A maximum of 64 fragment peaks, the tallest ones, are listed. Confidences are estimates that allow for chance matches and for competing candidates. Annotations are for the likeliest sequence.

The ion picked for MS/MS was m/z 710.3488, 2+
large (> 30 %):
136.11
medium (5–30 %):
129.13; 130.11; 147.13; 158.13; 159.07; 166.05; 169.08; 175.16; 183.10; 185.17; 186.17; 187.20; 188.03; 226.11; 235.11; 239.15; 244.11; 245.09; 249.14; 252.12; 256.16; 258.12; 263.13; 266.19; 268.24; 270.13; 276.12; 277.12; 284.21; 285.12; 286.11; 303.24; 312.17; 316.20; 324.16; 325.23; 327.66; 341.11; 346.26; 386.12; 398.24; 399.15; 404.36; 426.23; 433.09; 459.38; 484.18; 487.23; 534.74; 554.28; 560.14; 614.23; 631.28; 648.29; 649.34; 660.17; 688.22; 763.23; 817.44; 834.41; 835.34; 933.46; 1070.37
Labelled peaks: y1+ +K 147.13 | y2+ +H 284.21 | y3+ +N 398.24 | y5+ +SY 648.29 | y6+ +D 763.23 | y7+ +A 834.41 | y8+ +V 933.46 | b3+ +(-nh3)-QVL 324.16 | b4+ +Y 487.23 | y1-H2O+ 129.13 | y2-H2O+ 266.19 | y5-NH3+ 631.28 | a2+ 183.10 | a4+ 459.38 | imm. Y 136.11 | y5+ isotope 649.34
Ranked matches:
  (-nh3)-QVLYVADSYNHK (confidence 99%)
Mods: ammonia loss on the N-terminus | Molecular formula: C65H94N16O20 | Precursor mass error: +0.0 ppm | Intensity explained: 37% | Source protein: NHL repeat-containing protein 2 (Nhlrc2, Q8BZW8) | Position in protein: 487-498 | Species: Mus musculus | Measured neutral mass: 1418.683 Da | Order not fixed by the main ion series: Q1-L3, S8-Y9

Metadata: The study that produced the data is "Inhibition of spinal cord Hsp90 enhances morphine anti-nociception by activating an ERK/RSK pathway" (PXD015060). Taxonomy: Mus musculus. Conditions of this sample: material: spinal cord lysate; extract: SDS-PAGE gel slice, in-gel trypsin digest. The instrument in this experiment was Orbitrap Fusion Lumos. Fragments were measured at unit resolution, so match them within 0.5 m/z.